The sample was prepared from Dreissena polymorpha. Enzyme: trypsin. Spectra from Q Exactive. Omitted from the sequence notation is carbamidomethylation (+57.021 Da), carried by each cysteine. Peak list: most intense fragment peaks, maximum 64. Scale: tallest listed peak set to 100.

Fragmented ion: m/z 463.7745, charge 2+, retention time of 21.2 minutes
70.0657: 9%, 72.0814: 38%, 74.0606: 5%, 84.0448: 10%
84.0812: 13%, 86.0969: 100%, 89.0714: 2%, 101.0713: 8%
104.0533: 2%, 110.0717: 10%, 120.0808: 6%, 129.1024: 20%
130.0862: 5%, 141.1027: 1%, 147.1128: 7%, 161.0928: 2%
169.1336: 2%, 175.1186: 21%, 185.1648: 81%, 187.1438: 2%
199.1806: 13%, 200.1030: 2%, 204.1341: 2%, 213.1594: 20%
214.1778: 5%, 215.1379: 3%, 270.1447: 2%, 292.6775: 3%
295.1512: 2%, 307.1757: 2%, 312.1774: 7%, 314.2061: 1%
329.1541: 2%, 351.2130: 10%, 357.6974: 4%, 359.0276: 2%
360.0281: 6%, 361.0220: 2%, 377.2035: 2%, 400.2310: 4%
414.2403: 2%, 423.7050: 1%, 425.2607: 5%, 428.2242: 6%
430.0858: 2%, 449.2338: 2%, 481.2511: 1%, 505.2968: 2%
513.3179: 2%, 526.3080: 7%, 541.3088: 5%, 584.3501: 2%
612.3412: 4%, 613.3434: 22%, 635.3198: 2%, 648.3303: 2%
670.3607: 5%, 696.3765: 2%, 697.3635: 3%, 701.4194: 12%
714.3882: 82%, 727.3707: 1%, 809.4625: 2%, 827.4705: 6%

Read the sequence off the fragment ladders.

A neutral mass of 925.534 Da follows from the precursor at m/z 463.7745 with charge 2+.

The y ladder begins at 19.018 (water plus a proton) and is read from the C-terminus:
y1 175.1186: +156.1008 = R
y2 312.1774: +137.0588 = H
y3 425.2607: +113.0833 = L/I
y4 526.3080: +101.0473 = T
y5 613.3434: +87.0354 = S
y6 714.3882: +101.0448 = T
y7 827.4705: +113.0823 = L/I
Spacing between the final y ion and MH+: 99.07 = V

In the b series, reading runs from the N-terminus and begins at a proton (1.007):
b2 213.1594: +212.1521 = a gap that may be L/I + V (this step gives no order)
b3 314.2061: +101.0467 = T

The peptide matched here is VITSTLHR; its mass is calculated as 925.535 Da. The ladders do not distinguish L from I.

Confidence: high, 99%
Fragment matches: y1 at 175.1186; y2 at 312.1774; y3 at 425.2607; y4 at 526.3080; y5 at 613.3434; y5++ at 307.1757; y6 at 714.3882; y6++ at 357.6974; y7 at 827.4705; y7++ at 414.2403; b2 at 213.1594; b3 at 314.2061; y2-NH3 at 295.1512; y6-H2O at 696.3765; y6-NH3 at 697.3635; y7-H2O at 809.4625; a2 at 185.1648; internal-IT-CO at 187.1438; internal-IT at 215.1379; immonium V at 72.0814; immonium T at 74.0606; immonium L/I at 86.0969; immonium H at 110.0717
Likely interfering peptide: GRDVIAQAQSGTGK (3+), giving y1 at 147.1128; y2 at 204.1341; b3 at 329.1541; b4 at 428.2242; y5 at 449.2338; b5 at 541.3088; b6 at 612.3412; y7 at 648.3303